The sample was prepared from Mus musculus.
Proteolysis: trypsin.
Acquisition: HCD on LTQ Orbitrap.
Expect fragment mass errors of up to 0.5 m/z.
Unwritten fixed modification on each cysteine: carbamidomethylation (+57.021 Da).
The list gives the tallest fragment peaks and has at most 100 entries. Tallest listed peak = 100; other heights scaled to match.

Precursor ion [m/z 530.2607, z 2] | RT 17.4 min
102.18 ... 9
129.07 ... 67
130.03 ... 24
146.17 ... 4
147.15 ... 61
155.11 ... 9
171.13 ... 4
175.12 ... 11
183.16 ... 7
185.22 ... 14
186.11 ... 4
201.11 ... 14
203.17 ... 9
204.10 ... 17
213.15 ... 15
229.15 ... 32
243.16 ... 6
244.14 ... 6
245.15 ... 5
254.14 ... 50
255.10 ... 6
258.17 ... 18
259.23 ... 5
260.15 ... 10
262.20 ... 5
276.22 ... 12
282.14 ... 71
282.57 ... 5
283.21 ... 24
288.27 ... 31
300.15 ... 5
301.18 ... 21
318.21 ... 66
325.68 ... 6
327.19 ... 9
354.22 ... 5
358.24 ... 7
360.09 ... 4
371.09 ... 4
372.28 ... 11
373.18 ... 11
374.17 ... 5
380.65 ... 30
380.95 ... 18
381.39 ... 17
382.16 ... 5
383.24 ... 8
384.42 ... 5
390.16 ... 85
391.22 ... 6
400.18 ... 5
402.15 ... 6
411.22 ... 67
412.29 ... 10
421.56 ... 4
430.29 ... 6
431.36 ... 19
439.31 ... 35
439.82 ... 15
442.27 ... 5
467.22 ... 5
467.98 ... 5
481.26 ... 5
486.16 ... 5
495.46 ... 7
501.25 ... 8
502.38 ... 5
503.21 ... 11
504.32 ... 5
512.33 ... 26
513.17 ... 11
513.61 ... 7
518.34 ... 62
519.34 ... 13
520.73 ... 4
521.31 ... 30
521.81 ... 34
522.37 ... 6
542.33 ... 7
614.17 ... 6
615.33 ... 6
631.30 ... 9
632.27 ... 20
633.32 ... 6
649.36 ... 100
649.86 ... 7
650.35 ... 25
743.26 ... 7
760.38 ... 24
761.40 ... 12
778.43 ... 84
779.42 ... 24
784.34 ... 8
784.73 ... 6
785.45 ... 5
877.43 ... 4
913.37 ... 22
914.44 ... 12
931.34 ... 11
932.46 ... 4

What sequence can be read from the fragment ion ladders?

With a charge of 2+, the precursor at m/z 530.2607 amounts to 1058.507 Da as a neutral molecule.

From the C-terminus, the y series, with water plus one proton (19.018) as its origin:
y1 147.15: +128.13 = K/Q
y2 276.22: +129.07 = E
y3 390.16: +113.94 = N
y4 518.34: +128.18 = K/Q
y5 649.36: +131.02 = M
y6 778.43: +129.07 = E
y7 877.43: +99.00 = V
Subtracting the last y ion from MH+: 182.08 = an unread stretch

The b-ion series, read from the N-terminus, with a start of 1.007 (one proton):
b? 183.16: +182.15 = an unread stretch
b? 282.14: +98.98 = V
b? 411.22: +129.08 = E
b? 542.33: +131.11 = M
b? 784.34: +242.01 = maybe E + L/I, or K/Q + N; order not shown
b? 913.37: +129.03 = E
Remainder from the last b ion to MH+ minus water: 128.13 = K/Q

These singly charged ions give only part of the sequence: <gap 182.15>VEM(K/Q)NE(K/Q).

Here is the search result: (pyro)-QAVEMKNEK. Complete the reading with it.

Gap 182.15 -> (pyro)-QA (182.069)
Its calculated mass is 1058.507 Da, and the precursor gives 1058.507.

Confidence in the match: 0.99
Annotated peaks: [(129.07, "y1-H2O"), (147.15, "y1"), (155.11, "a2"), (183.16, "b2"), (254.14, "a3"), (258.17, "y2-H2O"), (276.22, "y2"), (282.14, "b3"), (373.18, "y3-NH3"), (383.24, "a4"), (390.16, "y3"), (391.22, "y3 13C"), (411.22, "b4"), (412.29, "b4 13C"), (439.31, "y7²⁺"), (501.25, "y4-NH3"), (518.34, "y4"), (519.34, "y4 13C"), (521.31, "parent-H2O²⁺"), (542.33, "b5"), (649.36, "y5"), (760.38, "y6-H2O"), (778.43, "y6"), (779.42, "y6 13C"), (784.34, "b7"), (877.43, "y7"), (913.37, "b8"), (914.44, "b8 13C")]